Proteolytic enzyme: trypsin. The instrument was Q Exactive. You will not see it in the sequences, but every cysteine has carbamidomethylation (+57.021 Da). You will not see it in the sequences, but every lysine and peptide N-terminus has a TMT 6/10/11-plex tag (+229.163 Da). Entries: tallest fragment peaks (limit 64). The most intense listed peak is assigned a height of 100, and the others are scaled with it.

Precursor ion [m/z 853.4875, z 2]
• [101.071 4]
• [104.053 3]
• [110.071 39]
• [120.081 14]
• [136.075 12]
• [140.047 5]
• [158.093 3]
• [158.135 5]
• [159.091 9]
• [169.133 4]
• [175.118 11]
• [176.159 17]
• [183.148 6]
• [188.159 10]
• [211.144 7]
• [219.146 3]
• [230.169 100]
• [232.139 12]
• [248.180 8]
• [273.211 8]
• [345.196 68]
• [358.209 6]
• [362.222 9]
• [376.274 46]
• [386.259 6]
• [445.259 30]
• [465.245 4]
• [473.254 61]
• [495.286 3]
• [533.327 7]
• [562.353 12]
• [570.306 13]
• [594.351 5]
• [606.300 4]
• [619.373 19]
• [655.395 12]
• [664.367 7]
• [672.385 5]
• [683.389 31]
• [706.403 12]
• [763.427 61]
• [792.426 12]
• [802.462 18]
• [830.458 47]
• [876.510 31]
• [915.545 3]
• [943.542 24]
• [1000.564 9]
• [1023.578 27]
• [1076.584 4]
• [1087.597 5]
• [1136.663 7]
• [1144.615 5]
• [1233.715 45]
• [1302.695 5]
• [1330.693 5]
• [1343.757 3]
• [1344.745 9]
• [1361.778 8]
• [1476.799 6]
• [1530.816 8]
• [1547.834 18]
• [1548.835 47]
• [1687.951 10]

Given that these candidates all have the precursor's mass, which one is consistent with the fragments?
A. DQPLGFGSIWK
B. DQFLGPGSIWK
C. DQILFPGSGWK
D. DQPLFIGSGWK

D, which is DQPLFIGSGWK.

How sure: 99%
Peak assignments: 101.071: imm(Q), 120.081: imm(F), 159.091: imm(W), 183.148: internal PL-CO, 211.144: internal PL, 230.169: cleaved tag, 345.196: b1, 358.209: internal PLF, 376.274: y1, 445.259: a2, 473.254: b2, 562.353: y2, 570.306: b3, 619.373: y3, 655.395: a4, 672.385: y10-H2O 2+, 683.389: b4, 706.403: y4, 763.427: y5, 802.462: a5, 830.458: b5, 876.510: y6, 915.545: a6, 943.542: b6, 1000.564: b7, 1023.578: y7, 1087.597: b8, 1136.663: y8, 1144.615: b9, 1233.715: y9, 1302.695: a10, 1330.693: b10, 1343.757: y10-H2O, 1344.745: y10-NH3, 1361.778: y10